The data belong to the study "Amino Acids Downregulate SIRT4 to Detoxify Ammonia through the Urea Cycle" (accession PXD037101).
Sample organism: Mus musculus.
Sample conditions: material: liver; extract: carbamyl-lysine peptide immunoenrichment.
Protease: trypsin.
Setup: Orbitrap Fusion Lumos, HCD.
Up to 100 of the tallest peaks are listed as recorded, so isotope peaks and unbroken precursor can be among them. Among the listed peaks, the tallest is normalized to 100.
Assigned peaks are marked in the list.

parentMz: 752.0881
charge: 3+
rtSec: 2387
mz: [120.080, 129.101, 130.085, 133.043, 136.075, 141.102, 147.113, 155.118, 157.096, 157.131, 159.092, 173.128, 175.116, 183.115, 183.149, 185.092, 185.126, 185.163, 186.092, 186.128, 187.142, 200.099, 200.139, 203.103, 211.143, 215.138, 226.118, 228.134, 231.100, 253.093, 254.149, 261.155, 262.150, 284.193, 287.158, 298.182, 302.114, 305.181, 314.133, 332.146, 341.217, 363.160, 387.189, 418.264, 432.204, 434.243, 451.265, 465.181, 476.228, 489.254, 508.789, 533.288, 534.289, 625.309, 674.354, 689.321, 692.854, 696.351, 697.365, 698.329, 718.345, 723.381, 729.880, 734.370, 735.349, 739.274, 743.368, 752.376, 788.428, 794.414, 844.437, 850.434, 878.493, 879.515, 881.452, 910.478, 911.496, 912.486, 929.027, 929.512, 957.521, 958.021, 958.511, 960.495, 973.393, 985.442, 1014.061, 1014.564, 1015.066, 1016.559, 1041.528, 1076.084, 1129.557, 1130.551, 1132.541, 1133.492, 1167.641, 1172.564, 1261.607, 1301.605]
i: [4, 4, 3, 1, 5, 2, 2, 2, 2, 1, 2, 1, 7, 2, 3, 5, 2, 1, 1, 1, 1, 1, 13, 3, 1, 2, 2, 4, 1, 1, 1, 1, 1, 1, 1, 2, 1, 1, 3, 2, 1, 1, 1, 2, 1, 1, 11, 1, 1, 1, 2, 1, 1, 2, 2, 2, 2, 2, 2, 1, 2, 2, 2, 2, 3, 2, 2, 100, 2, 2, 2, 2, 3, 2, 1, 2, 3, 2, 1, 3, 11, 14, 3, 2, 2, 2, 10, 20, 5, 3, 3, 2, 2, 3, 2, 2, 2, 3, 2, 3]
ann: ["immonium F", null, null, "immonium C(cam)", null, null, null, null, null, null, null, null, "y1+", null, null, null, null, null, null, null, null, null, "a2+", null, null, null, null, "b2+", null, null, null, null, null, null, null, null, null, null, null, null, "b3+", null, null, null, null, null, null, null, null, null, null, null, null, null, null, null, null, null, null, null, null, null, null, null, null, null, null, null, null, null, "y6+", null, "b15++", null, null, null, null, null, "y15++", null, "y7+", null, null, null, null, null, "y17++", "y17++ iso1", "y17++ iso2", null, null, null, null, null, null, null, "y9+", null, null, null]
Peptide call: NILGGTVFREPIIC(+57.02)K(+57.02)NIPR
ID confidence: 30%
Not ruled out: none in contention
Neutral mass: 2253.242 Da